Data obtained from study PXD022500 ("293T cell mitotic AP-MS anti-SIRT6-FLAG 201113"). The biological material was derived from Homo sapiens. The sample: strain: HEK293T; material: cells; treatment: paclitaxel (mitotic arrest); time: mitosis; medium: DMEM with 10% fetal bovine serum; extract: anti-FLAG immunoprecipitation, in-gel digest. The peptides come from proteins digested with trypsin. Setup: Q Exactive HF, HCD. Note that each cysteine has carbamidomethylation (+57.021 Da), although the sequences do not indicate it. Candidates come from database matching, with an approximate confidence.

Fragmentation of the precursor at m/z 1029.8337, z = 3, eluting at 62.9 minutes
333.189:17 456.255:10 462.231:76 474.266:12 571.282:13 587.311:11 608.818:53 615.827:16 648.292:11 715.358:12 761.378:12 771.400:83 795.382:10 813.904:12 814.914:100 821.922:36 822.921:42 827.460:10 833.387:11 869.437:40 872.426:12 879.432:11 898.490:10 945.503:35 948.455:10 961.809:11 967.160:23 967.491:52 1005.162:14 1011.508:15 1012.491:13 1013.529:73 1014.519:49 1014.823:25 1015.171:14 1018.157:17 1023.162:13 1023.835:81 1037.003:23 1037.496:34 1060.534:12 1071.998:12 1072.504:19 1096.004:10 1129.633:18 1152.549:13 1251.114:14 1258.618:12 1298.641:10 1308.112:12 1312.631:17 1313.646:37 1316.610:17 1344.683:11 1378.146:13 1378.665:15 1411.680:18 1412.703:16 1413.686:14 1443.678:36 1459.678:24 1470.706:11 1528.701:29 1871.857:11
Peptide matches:
- GELRDTILDW(+15.99)EDSLPDRDLALADEASR	0.70
Measured neutral mass: 3086.479 Da
Fragment assignments:
- y3, 333.189
- b4, 456.255
- y4, 462.231
- b5, 571.282
- y11 2+, 608.818
- y6, 648.292
- y7, 761.378
- y14 2+, 771.400
- y15 2+, 814.914
- y16 2+, 872.426
- b8, 898.490
- y9, 945.503
- b9, 1013.529
- prec-H2O 3+, 1023.835
- y10, 1060.534
- b18 2+, 1071.998
- b18 2+ iso1, 1072.504
- y23-NH3 2+, 1308.112
- b23 2+, 1313.646
- y23 2+, 1316.610
- b24 2+, 1378.146
- y13-NH3, 1411.680
- b25 2+, 1413.686
- b12, 1459.678
- b13-H2O, 1528.701
- b16, 1871.857